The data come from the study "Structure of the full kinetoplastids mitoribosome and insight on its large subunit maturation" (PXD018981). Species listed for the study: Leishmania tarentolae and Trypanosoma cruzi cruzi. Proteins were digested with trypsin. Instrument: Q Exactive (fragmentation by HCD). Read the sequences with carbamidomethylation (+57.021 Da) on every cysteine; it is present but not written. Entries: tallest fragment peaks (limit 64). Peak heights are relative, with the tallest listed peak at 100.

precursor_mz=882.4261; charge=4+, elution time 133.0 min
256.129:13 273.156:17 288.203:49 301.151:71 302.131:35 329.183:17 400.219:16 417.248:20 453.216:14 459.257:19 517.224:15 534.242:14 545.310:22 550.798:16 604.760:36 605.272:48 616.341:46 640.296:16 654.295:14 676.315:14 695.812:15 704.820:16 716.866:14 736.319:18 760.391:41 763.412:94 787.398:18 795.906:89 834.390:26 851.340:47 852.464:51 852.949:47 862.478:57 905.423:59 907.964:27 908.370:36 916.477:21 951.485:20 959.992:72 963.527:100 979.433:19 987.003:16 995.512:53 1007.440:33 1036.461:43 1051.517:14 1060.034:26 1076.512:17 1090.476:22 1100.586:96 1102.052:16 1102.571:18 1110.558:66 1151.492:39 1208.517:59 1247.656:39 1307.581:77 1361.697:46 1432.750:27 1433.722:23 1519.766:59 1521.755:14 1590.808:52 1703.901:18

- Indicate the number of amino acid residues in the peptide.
  34 amino acid residues.

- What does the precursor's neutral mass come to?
  Mass (neutral) 3525.675 Da, computed as (m/z − 1.00728) × 4.

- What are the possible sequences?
  SAAAPGHNQAMDGVTEASQLASANFHTVFAQELR (99%)

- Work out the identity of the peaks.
  288.203 = y2 | 417.248 = y3 | 545.310 = y4 | 273.156 = y4(2+) | 616.341 = y5 | 763.412 = y6 | 862.478 = y7 | 963.527 = y8 | 1100.586 = y9 | 550.798 = y9(2+) | 1247.656 = y10 | 1361.697 = y11 | 716.866 = y12(2+) | 1519.766 = y13 | 760.391 = y13(2+) | 1590.808 = y14 | 795.906 = y14(2+) | 1703.901 = y15 | 916.477 = y16(2+) | 959.992 = y17(2+) | 995.512 = y18(2+) | 1060.034 = y19(2+) | 1110.558 = y20(2+) | 301.151 = b4 | 834.390 = b9 | 905.423 = b10 | 453.216 = b10(2+) | 1036.461 = b11 | 1151.492 = b12 | 1208.517 = b13 | 604.760 = b13(2+) | 1307.581 = b14 | 654.295 = b14(2+) | 704.820 = b15(2+) | 400.219 = y3-17 | 787.398 = y14-17(2+) | 907.964 = y16-17(2+) | 951.485 = y17-17(2+) | 987.003 = y18-17(2+) | 1051.517 = y19-17(2+) | 1102.052 = y20-17(2+) | 695.812 = b15-18(2+) | 329.183 = int SQL | 534.242 = int PGHNQ

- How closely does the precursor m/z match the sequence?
  The theoretical m/z is 882.4247, which gives an error of +1.6 ppm.

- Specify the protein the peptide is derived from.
  Methyltransferase domain-containing protein (LtaPh_3402200, A0A640KX16, Leishmania tarentolae), residues 1114 to 1147.

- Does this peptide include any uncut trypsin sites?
  Zero missed sites.